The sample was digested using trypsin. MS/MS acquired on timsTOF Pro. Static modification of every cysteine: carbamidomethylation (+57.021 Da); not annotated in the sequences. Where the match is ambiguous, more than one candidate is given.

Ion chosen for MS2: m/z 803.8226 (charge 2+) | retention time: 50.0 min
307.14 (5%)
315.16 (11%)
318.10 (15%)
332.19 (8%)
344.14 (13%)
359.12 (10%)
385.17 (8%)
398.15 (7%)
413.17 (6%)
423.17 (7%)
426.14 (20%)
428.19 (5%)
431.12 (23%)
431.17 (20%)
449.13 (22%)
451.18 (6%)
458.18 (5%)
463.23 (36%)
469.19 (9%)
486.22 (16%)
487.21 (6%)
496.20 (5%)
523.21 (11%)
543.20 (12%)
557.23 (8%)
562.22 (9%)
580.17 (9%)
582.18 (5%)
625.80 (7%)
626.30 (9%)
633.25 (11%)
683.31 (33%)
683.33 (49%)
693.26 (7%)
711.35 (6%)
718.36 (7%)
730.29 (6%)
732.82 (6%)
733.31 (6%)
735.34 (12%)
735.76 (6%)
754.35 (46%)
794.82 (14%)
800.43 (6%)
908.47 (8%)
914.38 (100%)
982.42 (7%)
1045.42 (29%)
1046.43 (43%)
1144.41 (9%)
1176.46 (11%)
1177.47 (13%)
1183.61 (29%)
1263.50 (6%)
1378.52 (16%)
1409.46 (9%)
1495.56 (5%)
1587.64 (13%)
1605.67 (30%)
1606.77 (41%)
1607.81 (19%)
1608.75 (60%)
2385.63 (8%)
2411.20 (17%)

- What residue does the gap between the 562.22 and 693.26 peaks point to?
  The interval measures 131.04 and matches methionine (M), residue mass 131.04.

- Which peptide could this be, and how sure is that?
  LDDSMMCAGYMQGK - very strong

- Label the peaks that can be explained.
    332.19 y3 +QGK
  463.23 y4 +M
  626.30 y5 +Y
  683.31 y6 +G
  754.35 y7 +A
  914.38 y8 +C
  1045.42 y9 +M
  523.21 y9 2+
  1176.46 y10 +M
  1263.50 y11 +S
  1378.52 y12 +D
  344.14 b3 +LDD
  431.17 b4 +S
  562.22 b5 +M
  693.26 b6 +M
  1144.41 b10
  315.16 y3-NH3
  413.17 b4-H2O
  794.82 p-H2O 2+
  423.17 YMQ internal
  449.13 DDSM internal
  1177.47 y10 iso1

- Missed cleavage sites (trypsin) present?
  No.

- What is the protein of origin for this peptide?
  Neurotrypsin (A0A8C2CXT6, Cyprinus carpio), residues 477 to 490; the same sequence is also encoded elsewhere (other genes: 2).

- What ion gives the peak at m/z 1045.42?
  The ion at m/z 1045.42 is y9, corresponding to the last 9 residues (MCAGYMQGK), charge 1+.